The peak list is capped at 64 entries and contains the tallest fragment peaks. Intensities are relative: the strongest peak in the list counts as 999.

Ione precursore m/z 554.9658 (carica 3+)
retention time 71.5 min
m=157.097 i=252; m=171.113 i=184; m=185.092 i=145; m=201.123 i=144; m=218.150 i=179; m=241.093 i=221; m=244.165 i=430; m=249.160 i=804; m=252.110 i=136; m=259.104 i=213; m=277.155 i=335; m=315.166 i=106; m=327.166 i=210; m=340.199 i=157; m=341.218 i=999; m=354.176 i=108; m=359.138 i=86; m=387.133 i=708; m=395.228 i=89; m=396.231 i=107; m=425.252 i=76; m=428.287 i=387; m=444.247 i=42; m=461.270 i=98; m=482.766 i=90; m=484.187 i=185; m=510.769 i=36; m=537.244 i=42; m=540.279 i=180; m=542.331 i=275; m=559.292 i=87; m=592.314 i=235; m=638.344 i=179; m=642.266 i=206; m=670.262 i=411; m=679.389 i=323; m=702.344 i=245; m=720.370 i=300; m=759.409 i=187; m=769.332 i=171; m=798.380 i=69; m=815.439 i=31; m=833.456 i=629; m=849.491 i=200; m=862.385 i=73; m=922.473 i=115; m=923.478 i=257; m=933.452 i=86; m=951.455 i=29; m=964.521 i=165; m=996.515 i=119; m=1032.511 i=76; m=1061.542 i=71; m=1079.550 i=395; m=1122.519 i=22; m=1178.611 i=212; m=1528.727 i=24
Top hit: IGNSLVDN(deam)GIHNPLAK
Match confidence: 0.99
PTMs: deamidation on N8; Elemental formula: C72H119N21O24; Monoisotopic mass: 1661.8737 Da; Precursor error: +1.1 ppm; Bonds covered: 9 of 15
Labelled peaks: 171.113 = b2; 201.123 = y2-NH3; 218.150 = y2; 241.093 = int GNS-H2O; 259.104 = int GNS; 315.166 = int NSL; 340.199 = y6++; 354.176 = b4-H2O; 425.252 = y8++; 428.287 = y4; 482.766 = y9++; 540.279 = y10++; 542.331 = y5; 679.389 = y6; 849.491 = y8; 964.521 = y9; 1061.542 = y10-H2O; 1079.550 = y10; 1178.611 = y11

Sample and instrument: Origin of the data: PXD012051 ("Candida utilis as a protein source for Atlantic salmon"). Biological source: Salmo salar. Experimental condition: material: blood plasma. The peptides come from proteins digested with trypsin. Recorded on Q Exactive.